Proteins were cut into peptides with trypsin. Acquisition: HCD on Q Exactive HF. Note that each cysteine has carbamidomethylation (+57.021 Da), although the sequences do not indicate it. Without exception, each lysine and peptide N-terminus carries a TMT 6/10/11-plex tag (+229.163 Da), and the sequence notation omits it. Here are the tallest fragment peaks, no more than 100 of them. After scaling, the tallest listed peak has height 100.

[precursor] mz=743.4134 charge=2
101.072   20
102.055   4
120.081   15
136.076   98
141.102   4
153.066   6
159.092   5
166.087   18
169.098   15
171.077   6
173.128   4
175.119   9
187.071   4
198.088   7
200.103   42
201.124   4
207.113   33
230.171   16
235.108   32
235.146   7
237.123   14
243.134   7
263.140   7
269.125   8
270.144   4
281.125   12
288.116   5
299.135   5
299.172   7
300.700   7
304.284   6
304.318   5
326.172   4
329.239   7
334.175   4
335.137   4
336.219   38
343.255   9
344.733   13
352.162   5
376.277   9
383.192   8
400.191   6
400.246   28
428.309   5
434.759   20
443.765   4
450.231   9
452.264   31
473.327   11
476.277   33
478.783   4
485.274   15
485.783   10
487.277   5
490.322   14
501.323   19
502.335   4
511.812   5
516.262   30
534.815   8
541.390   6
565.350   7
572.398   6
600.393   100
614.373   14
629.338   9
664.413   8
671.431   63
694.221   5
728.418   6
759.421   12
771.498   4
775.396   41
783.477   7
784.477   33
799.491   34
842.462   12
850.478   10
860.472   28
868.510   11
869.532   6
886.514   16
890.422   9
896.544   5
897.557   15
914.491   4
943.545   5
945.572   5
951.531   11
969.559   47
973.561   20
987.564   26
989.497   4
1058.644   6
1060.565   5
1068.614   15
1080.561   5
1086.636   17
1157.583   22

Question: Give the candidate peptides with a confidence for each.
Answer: LSAVAQSTVYAF (very high)

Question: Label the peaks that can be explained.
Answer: 166.09 = y1, 237.12 = y2, 400.19 = y3, 343.26 = b1, 501.32 = b3, 600.39 = b4, 671.43 = b5, 799.49 = b6, 886.51 = b7, 987.56 = b8, 1086.64 = b9, 868.51 = b7-H2O, 969.56 = b8-H2O, 1068.61 = b9-H2O, 473.33 = a3, 572.40 = a4, 771.50 = a6, 1058.64 = a9, 299.17 = VAQ internal, 334.18 = VYA internal, 101.07 = imm Q, 120.08 = imm F, 136.08 = imm Y, 230.17 = intact tag

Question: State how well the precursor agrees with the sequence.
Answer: Using the theoretical m/z of 743.4112, one obtains an error of +3.0 ppm.